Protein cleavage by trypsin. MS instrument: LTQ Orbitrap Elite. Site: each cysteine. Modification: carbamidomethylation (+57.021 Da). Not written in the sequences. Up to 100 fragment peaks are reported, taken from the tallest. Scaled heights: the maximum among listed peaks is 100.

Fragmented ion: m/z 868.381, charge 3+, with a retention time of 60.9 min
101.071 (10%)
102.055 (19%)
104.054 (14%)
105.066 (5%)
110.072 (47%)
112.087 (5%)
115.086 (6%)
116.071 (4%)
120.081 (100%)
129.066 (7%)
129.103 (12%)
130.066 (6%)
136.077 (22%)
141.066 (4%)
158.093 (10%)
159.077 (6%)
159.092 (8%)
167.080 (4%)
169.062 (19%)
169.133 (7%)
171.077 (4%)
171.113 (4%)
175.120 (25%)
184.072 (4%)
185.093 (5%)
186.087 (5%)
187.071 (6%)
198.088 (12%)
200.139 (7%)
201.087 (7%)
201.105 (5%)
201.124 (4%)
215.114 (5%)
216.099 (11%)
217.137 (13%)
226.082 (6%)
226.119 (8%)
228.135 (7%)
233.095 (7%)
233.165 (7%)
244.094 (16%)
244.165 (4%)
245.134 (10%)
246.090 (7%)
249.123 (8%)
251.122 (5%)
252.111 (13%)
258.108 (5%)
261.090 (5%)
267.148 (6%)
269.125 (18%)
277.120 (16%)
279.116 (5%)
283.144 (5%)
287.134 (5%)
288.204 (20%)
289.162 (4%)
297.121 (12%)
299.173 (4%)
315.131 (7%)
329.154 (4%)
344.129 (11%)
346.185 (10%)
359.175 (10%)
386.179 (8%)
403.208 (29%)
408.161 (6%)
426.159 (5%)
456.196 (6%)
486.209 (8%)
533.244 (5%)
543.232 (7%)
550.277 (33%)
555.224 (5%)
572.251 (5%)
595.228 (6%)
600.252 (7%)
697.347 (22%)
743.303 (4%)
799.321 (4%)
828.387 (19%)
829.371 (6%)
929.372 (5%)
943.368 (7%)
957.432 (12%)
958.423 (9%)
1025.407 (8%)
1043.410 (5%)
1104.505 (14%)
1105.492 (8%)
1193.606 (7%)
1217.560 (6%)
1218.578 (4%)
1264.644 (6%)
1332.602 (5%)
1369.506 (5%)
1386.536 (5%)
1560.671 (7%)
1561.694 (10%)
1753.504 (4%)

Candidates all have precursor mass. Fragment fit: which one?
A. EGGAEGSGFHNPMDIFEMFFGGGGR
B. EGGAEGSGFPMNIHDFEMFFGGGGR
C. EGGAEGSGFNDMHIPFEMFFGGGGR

A fits best. Matched b and y fragment ions: 18 for A, 12 for B and 12 for C.

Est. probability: 99%
Peak annotations:
  101.071 GA-CO internal
  102.055 a1+
  104.054 imm(M)
  110.072 imm(H)
  112.087 imm(R-NH3)
  120.081 imm(F)
  129.066 GA internal
  158.093 y1-NH3+
  159.077 a2+
  169.062 b2-H2O+
  175.120 y1+
  186.087 GGA internal
  187.071 b2+
  201.087 AE internal
  215.114 y2-NH3+
  216.099 a3+
  226.082 b3-H2O+
  233.095 EM-CO internal
  244.094 b3+
  249.123 FE-CO internal
  251.122 MF-CO internal
  252.111 HN internal
  258.108 GAE internal
  261.090 EM internal
  277.120 FE internal
  279.116 MF internal
  287.134 a4+
  289.162 y3+
  297.121 b4-H2O+
  315.131 b4+
  329.154 y4-NH3+
  344.129 PMD internal
  346.185 y4+
  386.179 y5-NH3+
  403.208 y5+
  408.161 FEM internal
  426.159 b5-H2O+
  533.244 y6-NH3+
  550.277 y6+
  697.347 y7+
  828.387 y8+
  829.371 y15-NH3++
  929.372 b10+
  957.432 y9+
  1025.407 b11-H2O+
  1043.410 b11+
  1104.505 y10+
  1217.560 y11+
  1332.602 y12+
  1369.506 b14-NH3+
  1386.536 b14+
  1560.671 y14+